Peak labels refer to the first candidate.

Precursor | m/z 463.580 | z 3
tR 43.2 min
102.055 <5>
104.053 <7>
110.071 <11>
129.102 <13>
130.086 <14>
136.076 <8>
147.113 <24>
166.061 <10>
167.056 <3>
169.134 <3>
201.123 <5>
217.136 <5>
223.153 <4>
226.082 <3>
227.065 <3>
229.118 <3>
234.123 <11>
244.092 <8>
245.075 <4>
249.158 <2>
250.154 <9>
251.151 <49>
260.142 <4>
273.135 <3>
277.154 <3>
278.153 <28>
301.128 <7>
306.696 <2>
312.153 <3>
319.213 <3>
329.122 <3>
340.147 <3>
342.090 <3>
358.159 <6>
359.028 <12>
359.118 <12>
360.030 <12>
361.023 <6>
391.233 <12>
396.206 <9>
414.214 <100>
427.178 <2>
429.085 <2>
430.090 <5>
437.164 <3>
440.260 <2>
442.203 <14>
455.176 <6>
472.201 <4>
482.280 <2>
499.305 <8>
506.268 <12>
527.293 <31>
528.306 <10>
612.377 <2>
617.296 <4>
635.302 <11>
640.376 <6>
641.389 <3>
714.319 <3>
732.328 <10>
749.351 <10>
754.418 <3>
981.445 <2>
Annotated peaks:
E immonium: 102.055
M immonium: 104.053
H immonium: 110.071
y1-H2O: 129.102
y1-NH3: 130.086
Y immonium: 136.076
y1: 147.113
int. DI-CO: 201.123
a2: 223.153
int. NE-H2O: 226.082
int. ED-H2O: 227.065
int. DI: 229.118
int. NE: 244.092
int. ED: 245.075
int. YL-CO: 249.158
b2: 251.151
y2-H2O: 260.142
int. HY-CO: 273.135
int. YL: 277.154
y2: 278.153
int. HY: 301.128
int. EDI-H2O: 340.147
int. EDI: 358.159
int. NED: 359.118
y3: 391.233
b3-H2O: 396.206
b3: 414.214
int. LNED: 472.201
a4: 499.305
y4: 506.268
b4: 527.293
y5-H2O: 617.296
y5: 635.302
b5: 640.376
y6-NH3: 732.328
y6: 749.351
b6: 754.418
First choice: IHYLLNEDIMK, 0.99
Mods: none
Cleavages seen: 9 of 10
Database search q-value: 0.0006
Taxon: Mus musculus

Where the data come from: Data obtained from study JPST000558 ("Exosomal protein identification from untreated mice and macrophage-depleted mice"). Origin (species): Mus musculus. Conditions of this sample: material: plasma-derived exosomes; treatment: untreated. Enzyme used for proteolysis: trypsin. The experiment used Q Exactive as its mass spectrometer.